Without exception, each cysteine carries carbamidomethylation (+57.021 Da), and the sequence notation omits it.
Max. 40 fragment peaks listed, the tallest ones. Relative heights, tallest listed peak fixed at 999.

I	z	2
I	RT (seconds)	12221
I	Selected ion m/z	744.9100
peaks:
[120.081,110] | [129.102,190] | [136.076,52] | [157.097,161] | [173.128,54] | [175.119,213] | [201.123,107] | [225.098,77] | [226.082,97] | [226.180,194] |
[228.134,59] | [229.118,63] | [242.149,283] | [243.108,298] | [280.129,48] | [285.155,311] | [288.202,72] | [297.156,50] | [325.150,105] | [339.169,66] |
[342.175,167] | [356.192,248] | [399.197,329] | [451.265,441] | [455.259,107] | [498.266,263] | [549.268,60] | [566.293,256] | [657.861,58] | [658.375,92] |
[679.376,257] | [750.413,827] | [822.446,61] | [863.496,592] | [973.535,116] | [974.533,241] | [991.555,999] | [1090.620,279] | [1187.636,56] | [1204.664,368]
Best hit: [Carbamyl]-LQNVQIALDYLR
ID confidence: 99%
PTMs: carbamylation on the N-terminus
Chemical formula: C66H109N19O20
Mass error: -2.8 ppm
From protein: Plectin (PLEC, Q15149)
Residues: 237-248
Observed mass: 1487.805 Da
Annotation: 129.102 a1 | 136.076 Imm-Y | 157.097 b1 | 175.119 y1 | 201.123 int. LD-CO | 228.134 int. VQ | 229.118 int. LD | 242.149 int. QI | 243.108 int. QN | 285.155 b2 | 288.202 y2 | 342.175 int. QNV | 399.197 b3 | 451.265 y3 | 455.259 int. NVQI | 498.266 b4 | 549.268 y4-NH3 | 566.293 y4 | 657.861 y11-H2O++ | 679.376 y5 | 750.413 y6 | 863.496 y7 | 973.535 y8-H2O | 974.533 y8-NH3 | 991.555 y8 | 1090.620 y9 | 1187.636 y10-NH3 | 1204.664 y10

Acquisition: Sample from Homo sapiens. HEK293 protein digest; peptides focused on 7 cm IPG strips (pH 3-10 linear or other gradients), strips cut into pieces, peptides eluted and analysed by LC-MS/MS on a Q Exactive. Sample details: run type: fraction series; strain: HEK293; material: cells; dose: 250 µg peptide; fraction: 01. The enzyme used for digestion was trypsin. Peptides were fragmented with HCD.